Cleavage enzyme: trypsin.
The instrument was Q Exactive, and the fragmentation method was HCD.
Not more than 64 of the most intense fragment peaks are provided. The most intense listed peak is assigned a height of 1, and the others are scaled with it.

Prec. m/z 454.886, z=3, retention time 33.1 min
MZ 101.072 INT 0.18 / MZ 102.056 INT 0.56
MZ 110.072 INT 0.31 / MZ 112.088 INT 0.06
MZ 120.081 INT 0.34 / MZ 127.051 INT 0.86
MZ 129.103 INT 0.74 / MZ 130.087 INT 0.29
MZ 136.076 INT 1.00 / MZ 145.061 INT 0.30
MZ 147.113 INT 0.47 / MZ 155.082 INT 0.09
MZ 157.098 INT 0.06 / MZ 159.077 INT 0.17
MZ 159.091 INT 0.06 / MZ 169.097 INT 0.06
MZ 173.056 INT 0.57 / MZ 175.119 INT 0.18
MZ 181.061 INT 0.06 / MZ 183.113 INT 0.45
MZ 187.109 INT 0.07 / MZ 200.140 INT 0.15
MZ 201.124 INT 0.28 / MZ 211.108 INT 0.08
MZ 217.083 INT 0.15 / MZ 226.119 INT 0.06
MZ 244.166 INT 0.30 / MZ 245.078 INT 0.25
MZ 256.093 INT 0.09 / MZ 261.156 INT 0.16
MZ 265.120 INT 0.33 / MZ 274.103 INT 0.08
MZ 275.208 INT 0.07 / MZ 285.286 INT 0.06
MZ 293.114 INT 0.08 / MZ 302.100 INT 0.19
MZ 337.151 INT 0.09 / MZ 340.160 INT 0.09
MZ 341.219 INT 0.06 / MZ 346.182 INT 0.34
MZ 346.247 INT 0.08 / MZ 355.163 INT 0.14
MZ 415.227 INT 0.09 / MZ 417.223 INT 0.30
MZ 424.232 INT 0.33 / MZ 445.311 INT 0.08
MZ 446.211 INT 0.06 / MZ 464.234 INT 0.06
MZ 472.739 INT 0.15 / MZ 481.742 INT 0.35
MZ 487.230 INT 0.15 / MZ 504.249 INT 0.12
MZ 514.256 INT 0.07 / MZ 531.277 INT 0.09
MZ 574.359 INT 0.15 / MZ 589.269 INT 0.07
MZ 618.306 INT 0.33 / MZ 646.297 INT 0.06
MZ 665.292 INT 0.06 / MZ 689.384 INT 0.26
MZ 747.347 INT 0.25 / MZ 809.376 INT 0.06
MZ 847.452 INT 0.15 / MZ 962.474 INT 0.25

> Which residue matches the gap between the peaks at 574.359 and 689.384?
The match is aspartate (D): gap 115.025, residue mass 115.027.

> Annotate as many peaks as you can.
147.11 → y1+ +K
275.21 → y2+ +K
346.25 → y3+ +A
445.31 → y4+ +V
574.36 → y5+ +E
689.38 → y6+ +D
847.45 → y8+ +GT
424.23 → y8++
962.47 → y9+ +D
481.74 → y9++
531.28 → y10++ +V
173.06 → b2+ +GD
302.10 → b3+ +E
129.10 → y1-H2O+
130.09 → y1-NH3+
415.23 → y8-H2O++
472.74 → y9-H2O++
145.06 → a2+
274.10 → a3+
102.06 → E immonium

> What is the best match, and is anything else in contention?
GDEVDGTDEVAKK - 0.99
Another precursor seems to contribute: TTHFVEGGDAGNR/3 at m/z 454.21, with y1+ 175.12, b3+ 340.16, y3+ 346.18, y4+ 417.22, b4+ 487.23, y6+ 589.27